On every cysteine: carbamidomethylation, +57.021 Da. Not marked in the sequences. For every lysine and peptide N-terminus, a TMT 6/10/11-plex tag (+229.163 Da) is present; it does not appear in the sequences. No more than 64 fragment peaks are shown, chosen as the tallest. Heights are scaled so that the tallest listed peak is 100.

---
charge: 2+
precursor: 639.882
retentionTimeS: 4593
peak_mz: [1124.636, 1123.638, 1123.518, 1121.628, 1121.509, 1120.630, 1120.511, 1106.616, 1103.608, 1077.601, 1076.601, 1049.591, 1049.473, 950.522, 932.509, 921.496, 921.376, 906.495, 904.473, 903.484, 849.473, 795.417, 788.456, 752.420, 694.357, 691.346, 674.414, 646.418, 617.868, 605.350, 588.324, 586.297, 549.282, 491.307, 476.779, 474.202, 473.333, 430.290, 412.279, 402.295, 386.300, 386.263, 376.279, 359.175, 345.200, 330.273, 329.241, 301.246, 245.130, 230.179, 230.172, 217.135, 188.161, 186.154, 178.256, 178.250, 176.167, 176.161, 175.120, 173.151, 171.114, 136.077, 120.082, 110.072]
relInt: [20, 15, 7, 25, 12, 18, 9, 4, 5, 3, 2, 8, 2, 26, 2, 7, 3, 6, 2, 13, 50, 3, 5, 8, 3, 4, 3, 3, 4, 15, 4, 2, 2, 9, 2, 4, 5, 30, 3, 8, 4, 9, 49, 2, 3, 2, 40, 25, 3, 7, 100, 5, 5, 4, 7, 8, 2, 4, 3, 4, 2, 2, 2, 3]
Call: VTPFNDK
Conf.: almost certain, 99%
Modifications: only the fixed ones; Theoretical neutral mass: 1277.7385 Da; From protein: 4-hydroxy-tetrahydrodipicolinate synthase (dapA, B8FQY8); Location: 11-17; Species: Desulfitobacterium hafniense; Peptide ends: one end was not made by the enzyme; Order not shown by the fragments: none
Ions assigned: 120.082 is immonium F, 217.135 is PF-CO internal, 230.172 is whole tag, 245.130 is PF internal, 301.246 is a1, 329.241 is b1, 359.175 is PFN internal, 376.279 is y1, 402.295 is a2, 412.279 is b2-H2O, 430.290 is b2, 474.202 is PFND internal, 491.307 is y2, 588.324 is y3-NH3, 605.350 is y3, 646.418 is a4, 674.414 is b4, 752.420 is y4, 788.456 is b5, 849.473 is y5, 903.484 is b6, 932.509 is y6-H2O, 950.522 is y6

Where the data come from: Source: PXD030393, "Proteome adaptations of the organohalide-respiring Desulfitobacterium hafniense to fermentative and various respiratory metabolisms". The sample under study is from Desulfitobacterium hafniense DCB-2. Recorded for this sample: strain: DCB-2; material: cells; extract: OFF-Gel peptide fraction; fraction: 04. Digested with trypsin. Acquisition details: instrument Orbitrap Fusion Lumos, fragmentation HCD.